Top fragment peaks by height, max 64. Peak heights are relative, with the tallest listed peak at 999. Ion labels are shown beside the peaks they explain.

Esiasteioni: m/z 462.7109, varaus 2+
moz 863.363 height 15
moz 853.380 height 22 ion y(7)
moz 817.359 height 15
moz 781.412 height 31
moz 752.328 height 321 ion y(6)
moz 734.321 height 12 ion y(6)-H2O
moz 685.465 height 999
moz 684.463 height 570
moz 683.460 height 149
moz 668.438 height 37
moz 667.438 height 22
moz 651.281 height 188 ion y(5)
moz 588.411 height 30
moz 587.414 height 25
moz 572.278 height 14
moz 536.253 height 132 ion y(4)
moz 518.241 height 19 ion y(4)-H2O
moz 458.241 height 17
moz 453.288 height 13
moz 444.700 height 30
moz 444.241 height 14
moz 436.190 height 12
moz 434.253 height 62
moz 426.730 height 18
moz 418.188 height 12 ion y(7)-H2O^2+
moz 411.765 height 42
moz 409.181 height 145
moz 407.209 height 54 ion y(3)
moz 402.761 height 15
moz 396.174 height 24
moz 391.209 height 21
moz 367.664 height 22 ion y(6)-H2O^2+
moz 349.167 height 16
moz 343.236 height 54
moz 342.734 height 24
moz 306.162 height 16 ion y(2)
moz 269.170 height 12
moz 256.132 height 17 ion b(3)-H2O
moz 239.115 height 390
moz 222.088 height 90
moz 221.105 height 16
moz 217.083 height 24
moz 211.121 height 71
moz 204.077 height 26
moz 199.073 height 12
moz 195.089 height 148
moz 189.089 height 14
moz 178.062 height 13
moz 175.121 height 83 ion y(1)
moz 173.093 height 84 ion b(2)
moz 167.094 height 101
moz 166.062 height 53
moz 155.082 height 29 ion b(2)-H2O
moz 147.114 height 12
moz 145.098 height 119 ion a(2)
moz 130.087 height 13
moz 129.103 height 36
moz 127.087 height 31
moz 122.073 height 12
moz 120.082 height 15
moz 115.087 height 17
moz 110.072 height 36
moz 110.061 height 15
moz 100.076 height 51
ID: ATTDETMR, 0.99
Theoretical neutral mass: 923.4018 Da
Cleavages seen: 7 of 7
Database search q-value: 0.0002
Taxon: Acididesulfobacillus acetoxydans

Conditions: In terms of species, the sample is from Acididesulfobacillus acetoxydans. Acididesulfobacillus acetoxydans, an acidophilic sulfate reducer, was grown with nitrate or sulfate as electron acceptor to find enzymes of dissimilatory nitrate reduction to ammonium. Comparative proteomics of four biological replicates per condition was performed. Recorded for this sample: strain: DSM 29876; material: cells; medium: anoxic basal medium with glycerol and yeast extract; time: mid-exponential phase; treatment: sulfate as electron acceptor (20 mM sulfate). Proteins were subjected to digestion with trypsin. Mass spectrometer: Orbitrap Exploris 480. Fragmentation method: HCD.